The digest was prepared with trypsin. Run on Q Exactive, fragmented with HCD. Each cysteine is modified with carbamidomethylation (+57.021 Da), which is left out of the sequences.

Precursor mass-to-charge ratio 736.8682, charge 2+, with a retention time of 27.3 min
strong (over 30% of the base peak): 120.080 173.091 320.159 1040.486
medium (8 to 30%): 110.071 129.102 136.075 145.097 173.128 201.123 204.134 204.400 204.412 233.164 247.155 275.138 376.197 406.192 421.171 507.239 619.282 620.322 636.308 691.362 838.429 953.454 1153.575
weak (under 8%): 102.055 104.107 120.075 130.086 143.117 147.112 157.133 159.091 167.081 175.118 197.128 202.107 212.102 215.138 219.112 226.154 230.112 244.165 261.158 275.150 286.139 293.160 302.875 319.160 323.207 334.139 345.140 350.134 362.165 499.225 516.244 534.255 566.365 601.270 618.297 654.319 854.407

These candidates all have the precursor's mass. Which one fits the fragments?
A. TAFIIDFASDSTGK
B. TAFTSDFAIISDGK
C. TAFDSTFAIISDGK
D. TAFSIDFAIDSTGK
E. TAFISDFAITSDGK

Candidate E, TAFISDFAITSDGK. Looking at matched b and y ions, we get 7 for A, 7 for B, 7 for C, 10 for D and 13 for E.

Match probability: 99%
Matched peaks: immonium F = 120.080; y1-H2O = 129.102; y1-NH3 = 130.086; a2 = 145.097; y1 = 147.112; b2 = 173.091; IS-CO internal = 173.128; IT-H2O internal = 197.128; IS internal = 201.123; y2 = 204.134; IT internal = 215.138; AF internal = 219.112; FI-CO internal = 233.164; FI internal = 261.158; y3 = 319.160; b3 = 320.159; DFA internal = 334.139; SDF internal = 350.134; y4 = 406.192; SDFA internal = 421.171; y5 = 507.239; y6 = 620.322; y7 = 691.362; y8 = 838.429; y9 = 953.454; y10 = 1040.486; y11 = 1153.575